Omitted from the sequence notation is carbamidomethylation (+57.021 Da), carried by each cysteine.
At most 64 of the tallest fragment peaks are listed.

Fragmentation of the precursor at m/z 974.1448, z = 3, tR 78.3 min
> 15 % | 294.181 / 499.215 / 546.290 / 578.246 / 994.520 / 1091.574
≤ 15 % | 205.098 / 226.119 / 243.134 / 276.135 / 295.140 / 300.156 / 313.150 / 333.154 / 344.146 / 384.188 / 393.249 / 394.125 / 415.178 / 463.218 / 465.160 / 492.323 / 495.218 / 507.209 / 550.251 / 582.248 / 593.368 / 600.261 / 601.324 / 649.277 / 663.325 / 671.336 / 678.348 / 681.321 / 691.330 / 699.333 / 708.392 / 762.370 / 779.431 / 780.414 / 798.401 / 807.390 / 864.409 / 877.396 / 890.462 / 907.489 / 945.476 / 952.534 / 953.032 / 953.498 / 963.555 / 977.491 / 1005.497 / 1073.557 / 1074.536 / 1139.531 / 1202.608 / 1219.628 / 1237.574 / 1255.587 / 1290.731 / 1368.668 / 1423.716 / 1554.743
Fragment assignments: 294.181 = y2, 393.249 = y3, 492.323 = y4, 593.368 = y5, 708.392 = y6, 779.431 = y7, 907.489 = y8, 994.520 = y9, 1091.574 = y10, 546.290 = y10++, 1219.628 = y11, 1423.716 = y13, 300.156 = b3, 415.178 = b4, 578.246 = b5, 691.330 = b6, 762.370 = b7, 877.396 = b8, 1005.497 = b9, 1255.587 = b11, 1368.668 = b12, 1554.743 = b14, 890.462 = y8-NH3, 977.491 = y9-NH3, 1073.557 = y10-H2O, 1074.536 = y10-NH3, 1202.608 = y11-NH3, 1237.574 = b11-H2O, 550.251 = a5, 205.098 = internal GF, 226.119 = internal QP, 243.134 = internal IE, 276.135 = internal FQ, 295.140 = internal QPS-H2O, 313.150 = internal QPS, 333.154 = internal GFQ, 344.146 = internal LDD, 384.188 = internal PSQA, 394.125 = internal DDY, 463.218 = internal DYLA, 499.215 = internal PSQAD, 507.209 = internal LDDY, 600.261 = internal PSQADT
Candidates:
1. ALDDYLADKSYIEGFQPSQADTVVFK - 0.99
Elemental formula: C133H198N30O44
Calculated mass: 2919.4178 Da
Precursor mass error: -1.8 ppm
Matched intensity: 75%
Measured neutral mass: 2919.413 Da

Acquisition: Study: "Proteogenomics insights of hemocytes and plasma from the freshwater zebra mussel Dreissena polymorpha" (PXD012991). The origin of the sample is Dreissena polymorpha. Protein digestion was performed with trypsin. Spectra were acquired on Q Exactive.